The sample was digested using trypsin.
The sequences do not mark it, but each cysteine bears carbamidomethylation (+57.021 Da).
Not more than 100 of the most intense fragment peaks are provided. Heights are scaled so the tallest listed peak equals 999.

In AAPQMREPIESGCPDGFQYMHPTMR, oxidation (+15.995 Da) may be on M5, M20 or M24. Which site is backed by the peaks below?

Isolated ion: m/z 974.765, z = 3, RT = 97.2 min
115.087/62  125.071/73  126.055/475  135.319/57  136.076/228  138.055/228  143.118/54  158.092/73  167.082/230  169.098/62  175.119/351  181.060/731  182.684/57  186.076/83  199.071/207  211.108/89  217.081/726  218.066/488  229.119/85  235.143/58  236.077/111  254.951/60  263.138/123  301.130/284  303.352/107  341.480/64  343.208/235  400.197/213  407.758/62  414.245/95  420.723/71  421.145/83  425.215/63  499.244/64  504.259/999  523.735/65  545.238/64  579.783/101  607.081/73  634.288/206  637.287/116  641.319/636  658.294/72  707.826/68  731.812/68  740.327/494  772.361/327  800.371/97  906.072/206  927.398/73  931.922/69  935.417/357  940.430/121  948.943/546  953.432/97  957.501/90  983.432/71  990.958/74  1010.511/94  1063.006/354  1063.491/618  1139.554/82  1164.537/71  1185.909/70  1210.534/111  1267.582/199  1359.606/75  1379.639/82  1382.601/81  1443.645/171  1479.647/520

Compatible with y12++ at 740.327, y8 at 1063.491 and y12 at 1479.647: M5. Not compatible: M20. Modification at M5 explains y4 at 504.259, y5 at 641.319 and y8 at 1063.491; modification at M24 does not. The modification resides on M5; written in full, AAPQM(ox)REPIESGCPDGFQYMHPTMR.

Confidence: 99%
Identified fragments:
| m/z | ion |
|---|---|
| 115.087 | a2 |
| 125.071 | b2-H2O |
| 136.076 | Y immonium |
| 158.092 | y1-NH3 |
| 169.098 | internal-AP |
| 175.119 | y1 |
| 199.071 | internal-ES-H2O |
| 217.081 | internal-ES |
| 504.259 | y4 |
| 523.735 | y8-NH3++ |
| 545.238 | internal-PDGFQ |
| 634.288 | y10++ |
| 641.319 | y5 |
| 658.294 | internal-PQM(ox)RE |
| 731.812 | y12-NH3++ |
| 740.327 | y12++ |
| 772.361 | y6 |
| 800.371 | b7 |
| 935.417 | y7 |
| 953.432 | precursor-CH4SO+++ |
| 1010.511 | b9 |
| 1063.491 | y8 |
| 1139.554 | b10 |
| 1210.534 | y9 |
| 1267.582 | y10 |
| 1379.639 | b13-CH4SO |
| 1382.601 | y11 |
| 1443.645 | b13 |
| 1479.647 | y12 |